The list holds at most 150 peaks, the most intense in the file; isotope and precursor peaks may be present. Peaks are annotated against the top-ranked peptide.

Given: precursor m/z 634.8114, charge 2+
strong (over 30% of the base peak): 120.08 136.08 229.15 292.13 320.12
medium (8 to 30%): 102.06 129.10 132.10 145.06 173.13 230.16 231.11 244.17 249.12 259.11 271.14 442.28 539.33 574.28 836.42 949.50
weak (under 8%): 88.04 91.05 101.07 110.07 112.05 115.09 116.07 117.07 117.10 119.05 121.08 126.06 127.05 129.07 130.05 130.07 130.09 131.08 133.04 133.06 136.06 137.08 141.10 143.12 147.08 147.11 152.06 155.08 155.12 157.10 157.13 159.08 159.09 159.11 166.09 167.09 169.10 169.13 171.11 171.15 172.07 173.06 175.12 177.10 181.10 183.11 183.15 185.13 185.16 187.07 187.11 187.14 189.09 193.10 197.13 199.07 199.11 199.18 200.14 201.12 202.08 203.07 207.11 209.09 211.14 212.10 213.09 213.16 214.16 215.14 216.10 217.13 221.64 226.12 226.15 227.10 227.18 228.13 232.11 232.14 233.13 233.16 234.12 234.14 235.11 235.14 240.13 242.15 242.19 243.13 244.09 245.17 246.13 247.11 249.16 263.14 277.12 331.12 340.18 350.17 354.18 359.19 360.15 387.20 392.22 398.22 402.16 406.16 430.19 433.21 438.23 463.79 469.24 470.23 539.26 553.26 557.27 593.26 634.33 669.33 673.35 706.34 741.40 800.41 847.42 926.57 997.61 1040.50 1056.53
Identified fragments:
- y1, 147.11
- y2, 244.17
- y3, 359.19
- y5, 574.28
- y6, 673.35
- y7, 836.42
- y8, 949.50
- b1, 173.06
- b2, 320.12
- b3, 433.21
- y1-H2O, 129.10
- y1-NH3, 130.09
- y2-H2O, 226.15
- y4-H2O, 469.24
- y4-NH3, 470.23
- a1, 145.06
- a2, 292.13
- SQD internal, 331.12
- YVS internal, 350.17
- VSQD internal, 430.19
- imm D, 88.04
- imm Q, 101.07
- imm F, 120.08
- imm Y, 136.08
- imm F M+1, 121.08
- imm Y M+1, 137.08
- y2 M+1, 245.17
Match: (+57.02)-DFIYVSQDPK (confidence 0.60) or D(+57.02)FIYVSQDPK (confidence 0.10)

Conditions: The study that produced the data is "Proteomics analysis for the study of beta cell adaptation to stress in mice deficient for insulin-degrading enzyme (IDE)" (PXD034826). Sample organism: Mus musculus. Conditions of this sample: strain: NOD; material: pancreatic islets. Cleaved with trypsin. Instrument = timsTOF. These are deconvoluted peaks, so an ion of higher charge, the precursor included, can appear at its 1+ m/z.